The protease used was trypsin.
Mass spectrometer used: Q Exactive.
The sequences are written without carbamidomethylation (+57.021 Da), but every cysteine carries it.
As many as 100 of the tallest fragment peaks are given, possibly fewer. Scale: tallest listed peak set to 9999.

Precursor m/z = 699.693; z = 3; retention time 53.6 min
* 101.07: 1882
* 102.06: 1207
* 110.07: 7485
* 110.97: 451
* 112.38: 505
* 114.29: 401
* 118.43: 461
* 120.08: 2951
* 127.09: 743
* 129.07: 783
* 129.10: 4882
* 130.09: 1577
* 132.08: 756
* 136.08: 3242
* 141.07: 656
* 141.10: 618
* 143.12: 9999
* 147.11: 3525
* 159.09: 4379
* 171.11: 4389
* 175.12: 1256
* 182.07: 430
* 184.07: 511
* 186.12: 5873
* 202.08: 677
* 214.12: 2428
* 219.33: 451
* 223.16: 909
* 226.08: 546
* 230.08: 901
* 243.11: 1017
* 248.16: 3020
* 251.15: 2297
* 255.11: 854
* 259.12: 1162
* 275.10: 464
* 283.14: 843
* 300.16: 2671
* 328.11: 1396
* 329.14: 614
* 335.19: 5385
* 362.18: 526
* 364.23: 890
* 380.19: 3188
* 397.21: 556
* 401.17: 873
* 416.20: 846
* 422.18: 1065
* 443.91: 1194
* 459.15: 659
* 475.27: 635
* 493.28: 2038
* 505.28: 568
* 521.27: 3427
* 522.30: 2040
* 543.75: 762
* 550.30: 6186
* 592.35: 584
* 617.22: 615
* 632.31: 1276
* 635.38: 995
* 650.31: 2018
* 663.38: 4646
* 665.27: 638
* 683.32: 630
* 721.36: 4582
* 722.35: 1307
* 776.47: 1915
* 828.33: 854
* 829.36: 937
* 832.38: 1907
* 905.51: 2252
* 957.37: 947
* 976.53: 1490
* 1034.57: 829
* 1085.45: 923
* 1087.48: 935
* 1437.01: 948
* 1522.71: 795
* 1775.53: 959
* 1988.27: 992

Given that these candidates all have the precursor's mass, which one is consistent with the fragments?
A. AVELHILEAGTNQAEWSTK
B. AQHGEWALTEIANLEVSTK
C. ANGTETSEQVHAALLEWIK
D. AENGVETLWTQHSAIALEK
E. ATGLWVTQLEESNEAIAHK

A, i.e. AVELHILEAGTNQAEWSTK.

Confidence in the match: near certain
Peak annotations:
147.11: y1
248.16: y2
335.19: y3
521.27: y4
650.31: y5
721.36: y6
171.11: b2
300.16: b3
550.30: b5
663.38: b6
776.47: b7
905.51: b8
976.53: b9
129.10: y1-H2O
130.09: y1-NH3
159.09: y3-H2O^2+
632.31: y5-H2O
832.38: y7-NH3
416.20: y7-H2O^2+
143.12: a2
635.38: a6
129.07: internal AG
223.16: internal LH-CO
243.11: internal NQ
251.15: internal LH
329.14: internal QAE
362.18: internal ELH-H2O
364.23: internal LHI
380.19: internal ELH
493.28: internal ELHI
101.07: Imm-Q
102.06: Imm-E
110.07: Imm-H
Likely co-fragmented peptide: NVINPDDMIKEYGADSCR (3+), giving y1 175.12, b2 214.12, y3 422.18, y6 665.27, y7 828.33, y8 957.37